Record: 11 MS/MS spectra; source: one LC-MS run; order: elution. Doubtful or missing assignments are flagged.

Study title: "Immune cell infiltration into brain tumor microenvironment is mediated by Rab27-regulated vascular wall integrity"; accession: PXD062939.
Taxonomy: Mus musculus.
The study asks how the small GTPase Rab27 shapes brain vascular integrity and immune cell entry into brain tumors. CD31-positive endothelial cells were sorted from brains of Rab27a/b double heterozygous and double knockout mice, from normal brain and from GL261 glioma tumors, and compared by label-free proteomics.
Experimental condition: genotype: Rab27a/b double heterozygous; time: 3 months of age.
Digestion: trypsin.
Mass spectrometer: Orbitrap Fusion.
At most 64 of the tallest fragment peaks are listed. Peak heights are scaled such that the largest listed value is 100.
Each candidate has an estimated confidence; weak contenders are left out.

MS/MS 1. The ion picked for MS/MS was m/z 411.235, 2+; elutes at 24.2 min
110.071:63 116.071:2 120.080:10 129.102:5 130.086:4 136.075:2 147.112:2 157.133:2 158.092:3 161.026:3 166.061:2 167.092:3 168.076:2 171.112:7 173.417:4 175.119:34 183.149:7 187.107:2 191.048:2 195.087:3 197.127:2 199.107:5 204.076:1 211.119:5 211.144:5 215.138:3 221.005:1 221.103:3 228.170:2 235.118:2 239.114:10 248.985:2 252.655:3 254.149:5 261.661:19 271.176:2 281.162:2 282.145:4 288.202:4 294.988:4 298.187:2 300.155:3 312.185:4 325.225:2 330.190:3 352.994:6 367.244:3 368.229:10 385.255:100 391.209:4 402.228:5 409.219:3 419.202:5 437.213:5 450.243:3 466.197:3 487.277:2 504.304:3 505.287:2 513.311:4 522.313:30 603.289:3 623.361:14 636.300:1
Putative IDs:
  (fo)-GLTHPIR (90%)
Calculated monoisotopic mass: 820.4555 Da | Observed mass: 820.455 Da
Fragment ions: 385.255 y3, 110.071 immonium H, 175.119 y1, 522.313 y4, 261.661 y4^2+, 623.361 y5, 368.229 y3-NH3, 239.114 int TH, 183.149 int PI-CO, 171.112 a2, 211.144 int PI, 199.107 b2, 437.213 b4, 419.202 b4-H2O, 211.119 int TH-CO, 402.228 p-H2O^2+, 288.202 y2, 312.185 y5^2+, 282.145 b3-H2O, 300.155 b3, 367.244 y3-H2O, 215.138 int LT, 158.092 y1-NH3, 409.219 a4, 504.304 y4-H2O, 221.103 int TH-H2O, 197.127 int LT-H2O, 505.287 y4-NH3, 271.176 y2-NH3, 235.118 int HP

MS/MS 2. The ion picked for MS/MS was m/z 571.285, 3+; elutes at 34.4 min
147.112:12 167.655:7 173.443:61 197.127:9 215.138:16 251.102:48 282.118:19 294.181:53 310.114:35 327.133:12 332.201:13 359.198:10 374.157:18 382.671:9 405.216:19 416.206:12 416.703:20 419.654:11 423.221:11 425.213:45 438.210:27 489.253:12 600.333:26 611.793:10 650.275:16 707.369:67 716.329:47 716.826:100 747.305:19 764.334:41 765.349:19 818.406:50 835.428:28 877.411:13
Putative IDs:
  (fo)-SGHKPDNIQGNLEFK (75%)
  S(fo)GHKPDNIQGNLEFK (5%)
  SGHK(fo)PDNIQGNLEFK (5%)
The peaks do not settle the modification site.
Observed mass: 1710.833 Da
Fragment ions (top candidate): 707.369 y6, 294.181 y2, 818.406 y7-NH3, 764.334 b7, 310.114 b3, 835.428 y7, 438.210 b4, 282.118 a3, 747.305 b7-NH3, 405.216 y3-H2O, 374.157 b7-NH3^2+, 877.411 b8, 147.112 y1, 423.221 y3, 382.671 b7^2+

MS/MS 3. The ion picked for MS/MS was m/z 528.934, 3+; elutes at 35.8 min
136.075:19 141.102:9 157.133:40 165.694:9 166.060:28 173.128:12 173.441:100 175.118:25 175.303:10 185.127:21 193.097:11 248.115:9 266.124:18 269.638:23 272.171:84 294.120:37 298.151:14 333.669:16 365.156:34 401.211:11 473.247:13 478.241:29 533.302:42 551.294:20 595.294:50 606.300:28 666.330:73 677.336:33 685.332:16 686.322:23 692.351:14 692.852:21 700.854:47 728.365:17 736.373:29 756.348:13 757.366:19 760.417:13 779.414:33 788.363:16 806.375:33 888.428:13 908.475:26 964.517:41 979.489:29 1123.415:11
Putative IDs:
  (fo)-HQALQAEIAGHEPR (85%)
Calculated monoisotopic mass: 1583.7805 Da | Observed mass: 1583.780 Da
Fragment ions: 272.171 y2, 666.330 y6, 595.294 y5, 157.133 int AL-CO, 294.120 b2, 365.156 b3, 806.375 b7, 779.414 y7, 677.336 b6, 478.241 b4, 979.489 y9, 166.060 b1, 606.300 b5, 175.118 y1, 269.638 y4^2+, 185.127 int AL, 266.124 a2, 333.669 y6^2+, 788.363 b7-H2O, 298.151 y5^2+, 401.211 y3

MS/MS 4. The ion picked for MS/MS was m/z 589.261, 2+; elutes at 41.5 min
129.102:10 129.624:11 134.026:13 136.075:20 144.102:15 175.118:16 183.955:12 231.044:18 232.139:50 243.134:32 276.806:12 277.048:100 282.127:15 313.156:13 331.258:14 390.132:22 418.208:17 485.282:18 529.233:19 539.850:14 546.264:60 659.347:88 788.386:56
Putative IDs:
  C[+58.0055]DLEIQAN[+0.9840]GR (90%)
Observed mass: 1176.507 Da
Fragment ions: 277.048 b2, 659.347 y6, 546.264 y5, 788.386 y7, 232.139 y2, 243.134 int LE, 390.132 b3, 529.233 y5-NH3, 175.118 y1, 134.026 a1

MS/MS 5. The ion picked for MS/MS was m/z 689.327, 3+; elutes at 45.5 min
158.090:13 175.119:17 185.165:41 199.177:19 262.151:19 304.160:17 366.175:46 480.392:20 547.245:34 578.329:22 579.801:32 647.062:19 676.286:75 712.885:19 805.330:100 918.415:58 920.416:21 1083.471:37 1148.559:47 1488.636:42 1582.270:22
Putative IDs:
  LVDIHPEDTQLEENEER (90%)
Calculated monoisotopic mass: 2064.9600 Da | Observed mass: 2064.959 Da
Fragment ions: 805.330 y6, 676.286 y5, 918.415 y7, 1148.559 b10, 366.175 int DIH, 1488.636 y12, 185.165 a2, 547.245 y4, 578.329 b5, 304.160 y2, 175.119 y1, 158.090 y1-NH3

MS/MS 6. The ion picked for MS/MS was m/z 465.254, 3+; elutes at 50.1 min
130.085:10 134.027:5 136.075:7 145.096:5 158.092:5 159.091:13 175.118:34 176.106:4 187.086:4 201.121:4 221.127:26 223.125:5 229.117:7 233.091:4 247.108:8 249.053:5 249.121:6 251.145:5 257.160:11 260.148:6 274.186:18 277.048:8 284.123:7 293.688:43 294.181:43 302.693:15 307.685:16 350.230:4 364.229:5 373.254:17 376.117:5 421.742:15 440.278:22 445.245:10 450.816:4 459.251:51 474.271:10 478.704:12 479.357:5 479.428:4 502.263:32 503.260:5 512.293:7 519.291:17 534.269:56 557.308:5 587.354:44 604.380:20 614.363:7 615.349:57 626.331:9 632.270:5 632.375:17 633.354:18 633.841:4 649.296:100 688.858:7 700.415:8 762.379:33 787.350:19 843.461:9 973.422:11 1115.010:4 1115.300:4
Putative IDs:
  QYK[+42.0470]GIIDC[+58.0055]VVR (40%)
Observed mass: 1392.740 Da
Fragment ions: 649.296 y5, 615.349 b5-NH3, 534.269 y4, 459.251 p-H2O^3+, 175.118 y1, 762.379 y6, 502.263 b4-NH3, 604.380 a5, 633.354 y10^2+, 274.186 y2, 632.375 b5, 519.291 b4, 373.254 y3, 307.685 b5-H2O^2+, 421.742 b7-H2O^2+, 257.160 y2-NH3, 445.245 b3-NH3, 843.461 b7-NH3, 277.048 int DC[+58.0055], 136.075 immonium Y, 614.363 b5-H2O, 229.117 int ID, 260.148 b4^2+, 223.125 b3-NH3^2+, 364.229 b6-H2O^2+, 249.053 int DC[+58.0055]-CO, 376.117 int DC[+58.0055]V, 632.270 y5-NH3, 251.145 b4-H2O^2+, 158.092 y1-NH3, 201.121 int ID-CO

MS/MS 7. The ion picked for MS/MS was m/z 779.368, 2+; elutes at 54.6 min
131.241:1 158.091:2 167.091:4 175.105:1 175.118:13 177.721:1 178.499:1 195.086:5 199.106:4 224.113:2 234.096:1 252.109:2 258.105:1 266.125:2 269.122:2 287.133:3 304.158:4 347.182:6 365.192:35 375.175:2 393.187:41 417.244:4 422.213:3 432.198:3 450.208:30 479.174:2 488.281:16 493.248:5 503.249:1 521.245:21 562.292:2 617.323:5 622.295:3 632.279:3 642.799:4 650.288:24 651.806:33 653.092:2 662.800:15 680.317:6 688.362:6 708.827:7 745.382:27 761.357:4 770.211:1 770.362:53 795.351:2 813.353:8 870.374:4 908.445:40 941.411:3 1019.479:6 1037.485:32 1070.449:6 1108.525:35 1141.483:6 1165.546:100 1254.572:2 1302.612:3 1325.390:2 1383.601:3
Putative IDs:
  (fo)-IGGHGAEYGAEALER (90%)
Calculated monoisotopic mass: 1556.7219 Da | Observed mass: 1556.721 Da
Fragment ions: 1165.546 y11, 770.362 p-H2O^2+, 393.187 b4, 908.445 y8, 365.192 a4, 1108.525 y10, 651.806 y12^2+, 1037.485 y9, 450.208 b5, 745.382 y7, 650.288 b7, 521.245 b6, 488.281 y4, 175.118 y1, 813.353 b8, 708.827 y14^2+, 1070.449 b11, 688.362 y6, 680.317 y13^2+, 1019.479 y9-H2O, 1141.483 b12, 195.086 int GH, 617.323 y5, 493.248 a6, 870.374 b9, 199.106 b2, 642.799 y12-H2O^2+, 417.244 y3, 304.158 y2, 167.091 int GH-CO, 622.295 a7, 941.411 b10, 1302.612 y12, 432.198 b5-H2O, 287.133 y2-NH3, 632.279 b7-H2O, 422.213 a5, 252.109 int GGH, 375.175 b4-H2O, 266.125 int HGA, 158.091 y1-NH3, 1254.572 b13

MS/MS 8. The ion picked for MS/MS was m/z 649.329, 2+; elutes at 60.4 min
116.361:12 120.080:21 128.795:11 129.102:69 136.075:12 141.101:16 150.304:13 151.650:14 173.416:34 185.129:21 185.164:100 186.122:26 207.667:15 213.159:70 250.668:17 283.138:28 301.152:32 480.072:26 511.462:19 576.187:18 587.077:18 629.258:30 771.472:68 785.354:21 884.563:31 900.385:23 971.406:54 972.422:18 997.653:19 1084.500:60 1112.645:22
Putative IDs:
  LVLADGVSYAC[+58.0055]K with an M+1 precursor (90%)
Observed mass: 1296.643 Da (M+1 peak)
Fragment ions: 185.164 a2, 213.159 b2, 129.102 y1-H2O, 1084.500 y10, 971.406 y9, 629.258 y5, 900.385 y8, 785.354 y7, 136.075 immonium Y

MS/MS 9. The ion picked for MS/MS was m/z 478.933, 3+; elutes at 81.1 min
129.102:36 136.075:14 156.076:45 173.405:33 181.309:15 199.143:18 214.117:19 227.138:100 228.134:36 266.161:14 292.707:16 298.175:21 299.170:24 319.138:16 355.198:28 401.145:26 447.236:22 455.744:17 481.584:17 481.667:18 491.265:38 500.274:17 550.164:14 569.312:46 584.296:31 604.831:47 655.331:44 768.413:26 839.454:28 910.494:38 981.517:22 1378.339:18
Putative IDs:
  (fo)-VVAGVAAALAHKYH (85%)
Calculated monoisotopic mass: 1433.7779 Da | Observed mass: 1433.777 Da
Fragment ions: 227.138 b2, 604.831 y12^2+, 569.312 y11^2+, 156.076 y1, 655.331 y5, 491.265 y9^2+, 910.494 y8, 228.134 int VAG, 584.296 y4, 355.198 b4, 839.454 y7, 768.413 y6, 299.170 int AGVA, 447.236 y3, 981.517 y9, 298.175 b3, 214.117 int AAA, 199.143 a2, 455.744 y8^2+, 319.138 y2, 266.161 int HK, 136.075 immonium Y

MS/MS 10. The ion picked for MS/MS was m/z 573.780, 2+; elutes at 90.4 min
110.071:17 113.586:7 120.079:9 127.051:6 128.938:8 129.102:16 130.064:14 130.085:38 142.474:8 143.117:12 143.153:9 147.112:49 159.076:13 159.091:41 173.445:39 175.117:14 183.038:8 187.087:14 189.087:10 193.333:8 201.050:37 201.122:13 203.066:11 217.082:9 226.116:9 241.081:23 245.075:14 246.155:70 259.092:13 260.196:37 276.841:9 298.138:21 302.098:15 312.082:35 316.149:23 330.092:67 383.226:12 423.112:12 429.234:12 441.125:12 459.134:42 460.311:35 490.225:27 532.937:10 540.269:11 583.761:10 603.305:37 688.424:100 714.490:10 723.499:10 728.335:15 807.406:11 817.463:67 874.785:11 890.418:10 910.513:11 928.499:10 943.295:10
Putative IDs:
  (fo)-GDEELDSLIK (85%)
Calculated monoisotopic mass: 1145.5452 Da | Observed mass: 1145.545 Da
Fragment ions: 688.424 y6, 330.092 b3, 817.463 y7, 147.112 y1, 459.134 b4, 130.085 y1-NH3, 260.196 y2, 201.050 b2, 460.311 y4, 312.082 b3-H2O, 241.081 int EE-H2O, 316.149 int LDS, 298.138 int LDS-H2O, 129.102 y1-H2O, 302.098 a3, 245.075 int DE, 259.092 int EE, 201.122 int SL, 441.125 b4-H2O, 429.234 int LDSL, 203.066 int DS, 928.499 y8-H2O, 217.082 int DE-CO, 183.038 b2-H2O

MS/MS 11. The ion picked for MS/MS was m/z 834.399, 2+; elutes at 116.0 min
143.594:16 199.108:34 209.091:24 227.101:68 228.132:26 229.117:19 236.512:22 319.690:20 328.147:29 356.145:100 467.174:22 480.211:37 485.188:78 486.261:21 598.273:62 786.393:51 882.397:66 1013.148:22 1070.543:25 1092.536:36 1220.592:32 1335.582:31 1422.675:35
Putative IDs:
  (fo)-TPEELFHPLGADSQV (90%)
Calculated monoisotopic mass: 1666.7839 Da | Observed mass: 1666.783 Da
Fragment ions: 356.145 b3, 485.188 b4, 227.101 b2, 882.397 b7, 598.273 b5, 786.393 y8, 1092.536 b9, 199.108 a2, 1220.592 b11, 328.147 a3, 228.132 y2-H2O, 209.091 b2-H2O, 467.174 b4-H2O, 229.117 y2-NH3